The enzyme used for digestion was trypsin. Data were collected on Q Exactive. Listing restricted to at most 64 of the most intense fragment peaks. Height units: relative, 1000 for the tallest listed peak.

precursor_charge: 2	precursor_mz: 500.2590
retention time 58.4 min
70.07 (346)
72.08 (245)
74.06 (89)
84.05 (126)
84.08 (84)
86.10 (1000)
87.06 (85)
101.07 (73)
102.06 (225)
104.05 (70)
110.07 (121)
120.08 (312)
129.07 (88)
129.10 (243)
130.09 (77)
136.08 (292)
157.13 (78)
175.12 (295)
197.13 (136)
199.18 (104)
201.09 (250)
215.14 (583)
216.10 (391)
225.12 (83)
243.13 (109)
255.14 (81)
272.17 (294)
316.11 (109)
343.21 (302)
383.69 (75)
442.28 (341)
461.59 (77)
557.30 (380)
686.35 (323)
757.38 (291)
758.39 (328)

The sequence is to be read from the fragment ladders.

The neutral mass of the precursor (m/z 500.2590, 2+) is 998.503 Da.

y ions read from the C-terminal end; the starting point is water plus a proton (19.018):
y1 175.12: +156.10 = R
y2 272.17: +97.05 = P
y3 343.21: +71.04 = A
y4 442.28: +99.07 = V
y5 557.30: +115.02 = D
y6 686.35: +129.05 = E
y7 757.38: +71.03 = A
How far from the last y ion to MH+? 242.13 = possibly E + L/I, or K + N (order not shown)

From these steps alone: [gap 242.13]AEDVAPR.

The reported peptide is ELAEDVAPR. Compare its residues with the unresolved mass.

- EL: calculated 242.127, observed 242.13
The whole peptide comes to 998.503 Da, against 998.503 measured.

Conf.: confident
Explained peaks: [(86.10, "immonium L/I"), (215.14, "a(2)"), (557.30, "y(5)"), (70.07, "immonium P"), (442.28, "y(4)"), (686.35, "y(6)"), (343.21, "y(3)"), (175.12, "y(1)"), (272.17, "y(2)"), (757.38, "y(7)"), (201.09, "int AE"), (72.08, "immonium V"), (102.06, "a(1)"), (84.05, "immonium E-H2O"), (243.13, "b(2)"), (316.11, "int AED"), (225.12, "b(2)-H2O"), (255.14, "y(2)-NH3")]